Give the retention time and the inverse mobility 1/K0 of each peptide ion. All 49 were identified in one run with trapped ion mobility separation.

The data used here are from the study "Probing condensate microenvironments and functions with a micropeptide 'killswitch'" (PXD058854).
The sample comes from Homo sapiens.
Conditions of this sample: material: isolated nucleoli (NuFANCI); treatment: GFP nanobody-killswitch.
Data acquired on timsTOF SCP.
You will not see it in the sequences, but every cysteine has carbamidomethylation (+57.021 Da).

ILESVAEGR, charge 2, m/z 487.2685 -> 1/K0 0.811, RT 20.0 min
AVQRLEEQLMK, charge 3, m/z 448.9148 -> 1/K0 0.707, RT 26.1 min
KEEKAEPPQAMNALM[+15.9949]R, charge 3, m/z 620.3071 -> 1/K0 0.806, RT 20.4 min
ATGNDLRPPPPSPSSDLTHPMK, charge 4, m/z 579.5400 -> 1/K0 0.888, RT 26.2 min
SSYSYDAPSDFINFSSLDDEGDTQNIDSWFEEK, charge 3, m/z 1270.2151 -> 1/K0 1.149, RT 60.4 min
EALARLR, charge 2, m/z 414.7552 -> 1/K0 0.780, RT 24.5 min
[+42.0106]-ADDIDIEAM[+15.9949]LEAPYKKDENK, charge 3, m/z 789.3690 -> 1/K0 0.966, RT 40.4 min
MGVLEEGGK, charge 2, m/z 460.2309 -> 1/K0 0.785, RT 19.3 min
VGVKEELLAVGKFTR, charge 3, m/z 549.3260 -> 1/K0 0.870, RT 37.3 min
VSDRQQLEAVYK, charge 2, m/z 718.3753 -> 1/K0 0.981, RT 20.0 min
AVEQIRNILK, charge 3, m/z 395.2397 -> 1/K0 0.687, RT 28.9 min
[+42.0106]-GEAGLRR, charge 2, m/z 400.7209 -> 1/K0 0.737, RT 13.0 min
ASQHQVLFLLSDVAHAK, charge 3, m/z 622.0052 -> 1/K0 0.904, RT 42.4 min
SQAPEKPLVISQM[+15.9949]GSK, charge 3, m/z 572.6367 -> 1/K0 0.781, RT 19.9 min
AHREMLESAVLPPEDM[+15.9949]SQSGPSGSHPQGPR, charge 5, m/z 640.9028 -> 1/K0 0.908, RT 26.2 min
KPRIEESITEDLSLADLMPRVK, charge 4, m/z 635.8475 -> 1/K0 0.924, RT 48.6 min
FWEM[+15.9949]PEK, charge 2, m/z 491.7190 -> 1/K0 0.805, RT 22.3 min
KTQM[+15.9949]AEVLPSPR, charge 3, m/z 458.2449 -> 1/K0 0.807, RT 18.8 min
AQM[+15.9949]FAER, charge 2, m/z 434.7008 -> 1/K0 0.774, RT 12.4 min
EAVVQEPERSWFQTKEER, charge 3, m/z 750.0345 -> 1/K0 0.986, RT 29.4 min
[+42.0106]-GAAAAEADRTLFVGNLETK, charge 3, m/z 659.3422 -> 1/K0 0.932, RT 43.2 min
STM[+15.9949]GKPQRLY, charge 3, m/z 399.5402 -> 1/K0 0.740, RT 13.9 min
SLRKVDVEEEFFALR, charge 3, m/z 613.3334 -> 1/K0 0.879, RT 41.2 min
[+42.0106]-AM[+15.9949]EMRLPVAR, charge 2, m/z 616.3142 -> 1/K0 0.938, RT 32.9 min
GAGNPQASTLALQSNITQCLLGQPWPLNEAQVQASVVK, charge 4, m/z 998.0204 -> 1/K0 1.179, RT 61.0 min
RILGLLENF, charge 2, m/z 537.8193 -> 1/K0 0.868, RT 50.6 min
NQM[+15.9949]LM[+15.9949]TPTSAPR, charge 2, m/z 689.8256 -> 1/K0 0.948, RT 17.8 min
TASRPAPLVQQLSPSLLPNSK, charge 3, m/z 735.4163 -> 1/K0 0.908, RT 41.1 min
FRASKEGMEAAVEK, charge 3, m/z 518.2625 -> 1/K0 0.815, RT 17.3 min
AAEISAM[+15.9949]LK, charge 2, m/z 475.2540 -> 1/K0 0.793, RT 20.8 min
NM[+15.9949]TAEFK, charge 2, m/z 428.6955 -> 1/K0 0.761, RT 12.7 min
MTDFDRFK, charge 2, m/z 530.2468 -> 1/K0 0.857, RT 23.5 min
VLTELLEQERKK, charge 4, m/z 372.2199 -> 1/K0 0.688, RT 27.5 min
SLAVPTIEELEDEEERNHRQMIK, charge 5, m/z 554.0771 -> 1/K0 0.816, RT 40.4 min
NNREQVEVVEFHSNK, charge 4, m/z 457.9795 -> 1/K0 0.763, RT 20.2 min
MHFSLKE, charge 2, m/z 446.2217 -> 1/K0 0.770, RT 24.2 min
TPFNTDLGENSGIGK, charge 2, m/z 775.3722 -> 1/K0 1.013, RT 31.7 min
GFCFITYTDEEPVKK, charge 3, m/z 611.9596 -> 1/K0 0.845, RT 38.3 min
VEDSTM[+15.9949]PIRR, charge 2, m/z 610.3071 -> 1/K0 0.913, RT 12.1 min
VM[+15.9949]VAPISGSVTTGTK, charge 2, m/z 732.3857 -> 1/K0 0.991, RT 27.1 min
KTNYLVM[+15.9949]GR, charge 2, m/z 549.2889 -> 1/K0 0.853, RT 15.2 min
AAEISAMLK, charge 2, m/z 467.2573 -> 1/K0 0.805, RT 30.2 min
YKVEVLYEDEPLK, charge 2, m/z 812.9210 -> 1/K0 1.129, RT 34.9 min
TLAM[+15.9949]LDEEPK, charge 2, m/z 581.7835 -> 1/K0 0.862, RT 23.5 min
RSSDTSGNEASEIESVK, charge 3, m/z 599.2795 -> 1/K0 0.852, RT 18.0 min
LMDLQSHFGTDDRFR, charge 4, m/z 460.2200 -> 1/K0 0.788, RT 33.2 min
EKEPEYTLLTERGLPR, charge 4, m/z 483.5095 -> 1/K0 0.830, RT 33.6 min
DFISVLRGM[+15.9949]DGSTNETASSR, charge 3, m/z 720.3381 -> 1/K0 0.865, RT 46.0 min
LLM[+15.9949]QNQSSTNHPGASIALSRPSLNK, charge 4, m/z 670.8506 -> 1/K0 0.949, RT 27.9 min